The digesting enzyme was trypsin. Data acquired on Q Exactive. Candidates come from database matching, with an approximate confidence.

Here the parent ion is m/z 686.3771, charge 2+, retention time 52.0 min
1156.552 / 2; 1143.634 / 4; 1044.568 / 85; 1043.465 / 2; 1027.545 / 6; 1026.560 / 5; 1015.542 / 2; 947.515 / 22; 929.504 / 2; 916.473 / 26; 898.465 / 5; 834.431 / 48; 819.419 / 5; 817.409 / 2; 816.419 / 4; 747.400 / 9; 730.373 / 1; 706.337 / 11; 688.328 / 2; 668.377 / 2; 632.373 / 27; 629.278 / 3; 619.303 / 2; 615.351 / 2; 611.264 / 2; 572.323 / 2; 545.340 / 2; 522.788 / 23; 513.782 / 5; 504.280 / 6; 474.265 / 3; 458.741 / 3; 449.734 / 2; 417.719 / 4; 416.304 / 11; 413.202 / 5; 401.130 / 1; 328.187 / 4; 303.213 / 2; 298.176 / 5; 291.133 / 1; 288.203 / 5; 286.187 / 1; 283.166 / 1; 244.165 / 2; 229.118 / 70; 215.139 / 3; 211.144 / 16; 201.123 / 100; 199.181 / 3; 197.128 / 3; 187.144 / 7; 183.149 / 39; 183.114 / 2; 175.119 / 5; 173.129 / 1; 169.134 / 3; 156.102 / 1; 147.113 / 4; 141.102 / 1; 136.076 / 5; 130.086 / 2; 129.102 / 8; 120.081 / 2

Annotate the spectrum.
y1	147.113
y2	303.213
y4	545.340
y5	632.373
y6	747.400
y7	834.431
y7 2+	417.719
y8	947.515
y8 2+	474.265
y9	1044.568
y9 2+	522.788
y10	1143.634
y10 2+	572.323
b2	229.118
b3	328.187
y1-H2O	129.102
y1-NH3	130.086
y2-NH3	286.187
y5-NH3	615.351
y6-NH3	730.373
y7-H2O	816.419
y7-NH3	817.409
y8-H2O	929.504
y9-H2O	1026.560
y9-NH3	1027.545
y9-H2O 2+	513.782
a2	201.123
int. VP-CO	169.134
int. PL-CO	183.149
int. VP	197.128
int. PL	211.144
int. PLS	298.176
int. PLSD	413.202
int. PLSDSE	629.278

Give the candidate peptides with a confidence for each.
- DIVPLSDSEIRK [secure, 99%]

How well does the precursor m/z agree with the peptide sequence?
Calculated m/z: 686.3775; error: -0.7 ppm.

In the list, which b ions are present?
b2 and b3.